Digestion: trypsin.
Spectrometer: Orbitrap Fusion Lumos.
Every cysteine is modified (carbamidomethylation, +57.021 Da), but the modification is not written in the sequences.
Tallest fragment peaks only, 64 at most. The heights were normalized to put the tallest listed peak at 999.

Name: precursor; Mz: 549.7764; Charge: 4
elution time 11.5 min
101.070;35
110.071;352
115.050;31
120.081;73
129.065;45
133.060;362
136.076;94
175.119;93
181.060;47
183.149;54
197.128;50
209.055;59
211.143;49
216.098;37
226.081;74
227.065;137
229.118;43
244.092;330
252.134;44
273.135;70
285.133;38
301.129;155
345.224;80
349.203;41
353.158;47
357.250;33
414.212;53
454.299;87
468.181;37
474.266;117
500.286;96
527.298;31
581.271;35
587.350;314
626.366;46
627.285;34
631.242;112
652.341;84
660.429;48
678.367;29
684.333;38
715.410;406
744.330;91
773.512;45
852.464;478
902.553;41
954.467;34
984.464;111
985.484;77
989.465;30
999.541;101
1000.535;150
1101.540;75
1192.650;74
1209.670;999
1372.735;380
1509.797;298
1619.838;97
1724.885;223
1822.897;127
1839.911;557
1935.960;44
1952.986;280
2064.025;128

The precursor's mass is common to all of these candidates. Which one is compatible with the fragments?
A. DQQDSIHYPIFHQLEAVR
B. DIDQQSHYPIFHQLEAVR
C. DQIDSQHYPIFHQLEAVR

DQIDSQHYPIFHQLEAVR (C).

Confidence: 99%
Annotation: {"101.070": "immonium Q", "110.071": "immonium H", "120.081": "immonium F", "136.076": "immonium Y", "175.119": "y1", "183.149": "PI-CO internal", "211.143": "PI internal", "216.098": "a2", "226.081": "b2-H2O", "227.065": "b2-NH3", "229.118": "ID internal", "244.092": "b2", "273.135": "HY-CO internal", "285.133": "FH internal", "301.129": "HY internal", "345.224": "y3", "349.203": "y6-H2O++", "353.158": "SQH internal", "468.181": "DSQH internal", "474.266": "y4", "587.350": "y5", "715.410": "y6", "852.464": "y7", "999.541": "y8", "1192.650": "y10-NH3", "1209.670": "y10", "1372.735": "y11", "1509.797": "y12", "1619.838": "y13-H2O", "1724.885": "y14", "1822.897": "y15-NH3", "1839.911": "y15", "1935.960": "y16-NH3", "1952.986": "y16", "2064.025": "y17-NH3"}